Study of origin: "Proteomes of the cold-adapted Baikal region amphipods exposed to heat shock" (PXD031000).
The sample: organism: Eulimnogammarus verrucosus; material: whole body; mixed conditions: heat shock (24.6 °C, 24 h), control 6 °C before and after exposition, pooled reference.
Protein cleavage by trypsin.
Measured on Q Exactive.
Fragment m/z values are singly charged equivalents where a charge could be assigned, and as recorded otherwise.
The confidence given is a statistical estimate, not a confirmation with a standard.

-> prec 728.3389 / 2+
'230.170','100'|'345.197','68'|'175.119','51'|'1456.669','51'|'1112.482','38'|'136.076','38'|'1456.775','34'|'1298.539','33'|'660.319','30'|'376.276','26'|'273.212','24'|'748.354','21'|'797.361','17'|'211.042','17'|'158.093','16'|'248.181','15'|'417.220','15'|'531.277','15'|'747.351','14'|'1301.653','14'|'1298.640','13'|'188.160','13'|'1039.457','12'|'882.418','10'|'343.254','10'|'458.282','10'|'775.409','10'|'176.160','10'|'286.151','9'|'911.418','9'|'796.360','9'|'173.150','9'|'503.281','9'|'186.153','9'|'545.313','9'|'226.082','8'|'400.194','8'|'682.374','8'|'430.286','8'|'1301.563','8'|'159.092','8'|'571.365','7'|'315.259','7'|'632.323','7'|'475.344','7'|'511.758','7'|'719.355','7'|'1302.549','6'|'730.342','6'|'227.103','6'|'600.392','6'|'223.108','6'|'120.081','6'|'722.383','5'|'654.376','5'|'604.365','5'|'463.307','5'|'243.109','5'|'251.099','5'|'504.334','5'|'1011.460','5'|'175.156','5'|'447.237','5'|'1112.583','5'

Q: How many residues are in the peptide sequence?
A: Residue count: 9.

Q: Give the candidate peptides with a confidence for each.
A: [TMT6plex]-DWDTYENQR
Confidence: fairly high, 95%

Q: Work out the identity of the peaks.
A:
m/z 175.119: y1 +R
m/z 417.220: y3 +NQ
m/z 345.197: b1 +[TMT6plex]-D
m/z 531.277: b2 +W
m/z 747.351: b4 +DT
m/z 1039.457: b6 +YE
m/z 158.093: y1-17
m/z 286.151: y2-17
m/z 400.194: y3-17
m/z 503.281: a2
m/z 719.355: a4
m/z 1011.460: a6
m/z 136.076: imm. Y
m/z 159.092: imm. W
m/z 230.170: cleaved tag

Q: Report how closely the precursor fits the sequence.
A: Error +0.2 ppm vs. calculated m/z 728.3387.